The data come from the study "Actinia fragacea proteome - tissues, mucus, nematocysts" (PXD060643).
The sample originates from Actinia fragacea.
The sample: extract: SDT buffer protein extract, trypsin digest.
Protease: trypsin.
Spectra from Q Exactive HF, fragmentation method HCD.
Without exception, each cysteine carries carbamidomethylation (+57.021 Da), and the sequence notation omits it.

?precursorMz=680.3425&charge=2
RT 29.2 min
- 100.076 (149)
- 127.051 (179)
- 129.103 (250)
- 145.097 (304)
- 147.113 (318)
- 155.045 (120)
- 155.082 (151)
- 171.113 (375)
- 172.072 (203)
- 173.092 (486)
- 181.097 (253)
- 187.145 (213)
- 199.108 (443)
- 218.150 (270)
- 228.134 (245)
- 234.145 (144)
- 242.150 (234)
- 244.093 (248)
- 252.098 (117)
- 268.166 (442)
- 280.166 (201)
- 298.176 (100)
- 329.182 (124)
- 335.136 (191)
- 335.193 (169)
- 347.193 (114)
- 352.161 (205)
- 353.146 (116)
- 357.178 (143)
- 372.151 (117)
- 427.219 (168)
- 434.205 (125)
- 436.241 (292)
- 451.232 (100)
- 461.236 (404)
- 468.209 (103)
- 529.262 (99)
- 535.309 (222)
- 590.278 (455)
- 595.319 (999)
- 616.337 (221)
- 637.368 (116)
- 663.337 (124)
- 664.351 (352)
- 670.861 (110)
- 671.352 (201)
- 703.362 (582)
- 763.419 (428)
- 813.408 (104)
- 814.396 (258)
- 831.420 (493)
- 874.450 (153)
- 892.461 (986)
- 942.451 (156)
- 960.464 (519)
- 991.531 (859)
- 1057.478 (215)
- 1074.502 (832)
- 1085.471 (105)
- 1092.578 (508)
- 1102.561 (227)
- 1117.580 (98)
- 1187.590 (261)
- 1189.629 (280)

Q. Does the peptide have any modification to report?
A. No, none.

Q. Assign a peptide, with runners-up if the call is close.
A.
* ATLNEQLENEAK (confident, 99%)

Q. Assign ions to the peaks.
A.
m/z 1074.502: y9
m/z 703.362: y6
m/z 960.464: y8
m/z 831.420: y7
m/z 173.092: b2
m/z 590.278: y5
m/z 268.166: b3-H2O
m/z 461.236: y4
m/z 147.113: y1
m/z 145.097: a2
m/z 218.150: y2
m/z 1187.590: y10
m/z 814.396: y7-NH3
m/z 129.103: y1-H2O
m/z 1057.478: y9-NH3
m/z 942.451: y8-H2O
m/z 155.082: b2-H2O
m/z 357.178: internal LNE
m/z 329.182: y3-H2O
m/z 372.151: internal NEQ
m/z 347.193: y3
m/z 813.408: y7-H2O
m/z 529.262: b5

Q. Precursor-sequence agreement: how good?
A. The error is +2.0 ppm relative to the theoretical m/z of 680.3412.